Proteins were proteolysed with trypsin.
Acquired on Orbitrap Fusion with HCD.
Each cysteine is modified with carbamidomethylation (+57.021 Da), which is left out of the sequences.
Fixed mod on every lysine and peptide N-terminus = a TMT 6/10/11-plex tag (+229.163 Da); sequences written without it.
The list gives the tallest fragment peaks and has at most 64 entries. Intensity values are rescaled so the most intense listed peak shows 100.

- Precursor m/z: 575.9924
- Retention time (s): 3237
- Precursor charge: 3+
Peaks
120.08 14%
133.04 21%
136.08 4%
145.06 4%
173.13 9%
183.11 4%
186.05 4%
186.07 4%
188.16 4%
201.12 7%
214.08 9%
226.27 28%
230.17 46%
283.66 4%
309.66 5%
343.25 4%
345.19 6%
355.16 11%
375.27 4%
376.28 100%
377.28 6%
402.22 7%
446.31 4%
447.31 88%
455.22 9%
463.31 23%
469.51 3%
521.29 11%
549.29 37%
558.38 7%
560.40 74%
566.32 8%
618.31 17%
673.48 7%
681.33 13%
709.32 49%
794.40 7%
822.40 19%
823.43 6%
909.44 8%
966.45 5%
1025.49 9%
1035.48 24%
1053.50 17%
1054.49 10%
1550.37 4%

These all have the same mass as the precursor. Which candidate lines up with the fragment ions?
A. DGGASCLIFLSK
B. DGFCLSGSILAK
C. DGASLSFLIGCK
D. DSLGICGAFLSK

Candidate B, DGFCLSGSILAK.

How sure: 99%
Assignments: y1 = 376.28 | y2 = 447.31 | y3 = 560.40 | y4 = 673.48 | b1 = 345.19 | b2 = 402.22 | b3 = 549.29 | b4 = 709.32 | b5 = 822.40 | b6 = 909.44 | b7 = 966.45 | b8 = 1053.50 | b8-H2O = 1035.48 | a3 = 521.29 | a5 = 794.40 | a8 = 1025.49 | SG internal = 145.06 | LS-CO internal = 173.13 | LS-H2O internal = 183.11 | LS internal = 201.12 | imm(F) = 120.08 | imm(C(cam)) = 133.04 | whole tag = 230.17